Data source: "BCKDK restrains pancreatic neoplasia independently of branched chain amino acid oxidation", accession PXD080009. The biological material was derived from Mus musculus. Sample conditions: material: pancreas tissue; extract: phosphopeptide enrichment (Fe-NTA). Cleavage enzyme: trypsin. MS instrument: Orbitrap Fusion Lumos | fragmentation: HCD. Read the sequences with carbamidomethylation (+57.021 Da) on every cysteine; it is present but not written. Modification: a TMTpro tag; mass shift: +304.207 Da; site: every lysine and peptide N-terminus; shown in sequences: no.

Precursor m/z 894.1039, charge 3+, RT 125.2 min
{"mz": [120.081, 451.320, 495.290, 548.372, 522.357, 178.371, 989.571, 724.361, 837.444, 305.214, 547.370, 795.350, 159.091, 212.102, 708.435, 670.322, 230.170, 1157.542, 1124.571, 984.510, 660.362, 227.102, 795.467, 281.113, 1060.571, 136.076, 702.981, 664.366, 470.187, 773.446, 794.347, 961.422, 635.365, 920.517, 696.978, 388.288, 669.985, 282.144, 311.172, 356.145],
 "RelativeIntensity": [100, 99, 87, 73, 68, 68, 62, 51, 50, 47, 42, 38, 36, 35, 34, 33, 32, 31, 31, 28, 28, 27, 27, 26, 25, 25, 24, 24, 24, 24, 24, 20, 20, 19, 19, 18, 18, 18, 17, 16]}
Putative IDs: {"M[Oxidation]ASNIFGT[Phospho]PEENPPSWAK": "confident"}
Modifications: oxidation on M1 and phosphorylation on T8; Calculated mass: 2679.2901 Da; Explained intensity: 61%; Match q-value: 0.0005; Species: Mus musculus; Neutral mass: 2679.290 Da; Residues the ladder does not order: M1-N4, G7-N12
Ions assigned: 120.081 immonium F | 159.091 immonium W | 212.102 internal NP | 227.102 internal PE | 282.144 internal PPS | 305.214 intact tag | 356.145 internal PEE | 451.320 y1 | 470.187 internal PEEN | 495.290 y6(2+) | 522.357 y2 | 660.362 b4-64 | 708.435 y3 | 724.361 b4 | 773.446 b5-64 | 795.467 y4 | 837.444 b5 | 920.517 b6-64 | 984.510 b6 | 989.571 y6 | 1124.571 b8-98